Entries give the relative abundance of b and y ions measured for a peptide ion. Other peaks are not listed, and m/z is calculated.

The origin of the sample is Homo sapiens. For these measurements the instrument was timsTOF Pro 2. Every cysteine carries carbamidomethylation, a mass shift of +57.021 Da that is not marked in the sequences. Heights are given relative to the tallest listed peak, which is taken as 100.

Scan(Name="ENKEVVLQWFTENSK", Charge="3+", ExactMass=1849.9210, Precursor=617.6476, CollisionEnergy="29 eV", mzs=[1126.589, 1039.484, 940.510, 911.426, 812.451, 804.425, 725.346, 699.367, 687.856, 600.299, 578.278, 501.230, 477.230, 372.188, 350.187, 348.188], intensities=[20, 17, 31, 60, 14, 41, 100, 9, 8, 14, 54, 16, 7, 14, 46, 33], assignment=["b9", "y8", "b8", "y7", "b7", "y13^2", "y6", "b6", "b11^2", "b5", "y5", "b4", "y4", "b3", "b6^2", "y3"])

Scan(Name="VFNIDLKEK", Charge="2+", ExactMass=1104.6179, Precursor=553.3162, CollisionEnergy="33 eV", mzs=[1006.557, 859.488, 745.445, 632.361, 589.298, 517.334, 404.250, 361.187], intensities=[27, 66, 77, 100, 32, 48, 34, 30], assignment=["y8", "y7", "y6", "y5", "b5", "y4", "y3", "b3"])

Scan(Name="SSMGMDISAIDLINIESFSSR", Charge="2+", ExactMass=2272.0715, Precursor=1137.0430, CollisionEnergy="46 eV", mzs=[1551.801, 1464.769, 1393.732, 1334.633, 1280.648, 1221.549, 1165.621, 1108.465, 1052.537, 993.438, 939.453, 880.354, 825.410, 809.317, 722.285, 712.326, 609.201, 583.283, 496.251, 494.174, 363.133, 349.183], intensities=[31, 29, 40, 32, 59, 10, 11, 9, 25, 9, 77, 39, 20, 12, 22, 100, 54, 42, 46, 24, 31, 36], assignment=["y14", "y13", "y12", "b13", "y11", "b12", "y10", "b11", "y9", "b10", "y8", "b9", "y7", "b8", "b7", "y6", "b6", "y5", "y4", "b5", "b4", "y3"])

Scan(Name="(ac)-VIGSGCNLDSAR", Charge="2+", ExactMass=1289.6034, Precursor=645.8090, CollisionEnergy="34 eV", mzs=[1149.532, 1036.448, 979.426, 958.430, 892.394, 835.373, 675.342, 561.299, 448.215, 333.188, 246.156], intensities=[13, 84, 66, 15, 99, 29, 100, 29, 55, 45, 13], assignment=["y11", "y10", "y9", "b9", "y8", "y7", "y6", "y5", "y4", "y3", "y2"])

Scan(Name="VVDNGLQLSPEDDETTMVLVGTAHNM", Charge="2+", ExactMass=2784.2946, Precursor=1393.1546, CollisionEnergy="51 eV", mzs=[1518.693, 1511.686, 1072.528, 926.494, 842.419, 839.462, 729.335, 630.266, 598.320, 485.235, 472.197, 401.160], intensities=[20, 41, 18, 84, 16, 80, 21, 34, 95, 100, 71, 34], assignment=["y14", "b14", "y10", "b9", "y8", "b8", "y7", "y6", "b6", "b5", "y4", "y3"])

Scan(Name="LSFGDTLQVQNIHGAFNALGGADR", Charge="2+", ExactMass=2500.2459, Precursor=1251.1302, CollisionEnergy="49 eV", mzs=[1581.802, 1048.517, 961.499, 659.347, 475.226], intensities=[57, 22, 76, 100, 76], assignment=["b15", "y11", "b9", "y7", "y5"])

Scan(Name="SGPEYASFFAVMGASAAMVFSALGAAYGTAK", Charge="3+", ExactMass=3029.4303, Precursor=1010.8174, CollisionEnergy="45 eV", mzs=[1644.736, 1386.709, 1344.593, 1287.571, 1255.668, 1156.600, 1156.531, 1057.463, 1009.531, 986.425, 922.499, 851.462, 839.357, 738.378, 692.289, 681.357, 610.320, 539.282, 534.219, 376.219, 319.198], intensities=[94, 26, 47, 60, 21, 21, 21, 91, 23, 51, 21, 89, 49, 100, 68, 49, 89, 55, 70, 100, 89], assignment=["b17", "y14", "b13", "b12", "y13", "y12", "b11", "b10", "y11", "b9", "y10", "y9", "b8", "y8", "b7", "y7", "y6", "y5", "b5", "y4", "y3"])